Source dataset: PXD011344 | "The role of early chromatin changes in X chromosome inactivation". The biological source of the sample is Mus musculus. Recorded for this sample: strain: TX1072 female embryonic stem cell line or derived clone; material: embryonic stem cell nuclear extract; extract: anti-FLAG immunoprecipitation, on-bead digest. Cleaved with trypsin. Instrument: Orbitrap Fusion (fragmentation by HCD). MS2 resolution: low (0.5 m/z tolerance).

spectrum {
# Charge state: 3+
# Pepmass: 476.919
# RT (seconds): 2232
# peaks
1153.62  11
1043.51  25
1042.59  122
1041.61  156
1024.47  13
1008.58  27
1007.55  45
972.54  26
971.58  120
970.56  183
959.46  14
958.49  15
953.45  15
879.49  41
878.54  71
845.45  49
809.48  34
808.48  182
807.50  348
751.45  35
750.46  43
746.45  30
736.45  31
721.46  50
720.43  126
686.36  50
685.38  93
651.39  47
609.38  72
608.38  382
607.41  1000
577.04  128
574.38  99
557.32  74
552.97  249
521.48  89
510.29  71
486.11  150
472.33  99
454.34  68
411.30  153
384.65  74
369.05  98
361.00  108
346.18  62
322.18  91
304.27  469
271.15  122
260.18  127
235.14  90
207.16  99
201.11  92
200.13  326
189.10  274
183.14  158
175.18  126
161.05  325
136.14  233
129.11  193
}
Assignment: GMAQAYSLPVHVR, 99%
Modifications: none; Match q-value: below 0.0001; Source protein: Junctional cadherin 5-associated protein (Jcad, Q5DTX6); Organism: Mus musculus; Residues whose order the peaks leave open: G1-M2, P9-V10, H11-V12
What each peak is:
136.14,Y immonium
161.05,a2
175.18,y1
189.10,b2
260.18,b3
304.27,y5++
346.18,b7-H2O++
361.00,y6++
411.30,y3
486.11,y8++
521.48,y9++
607.41,y5
608.38,y5 13C
720.43,y6
721.46,y6 13C
807.50,y7
808.48,y7 13C
970.56,y8
971.58,y8 13C
1041.61,y9
1042.59,y9 13C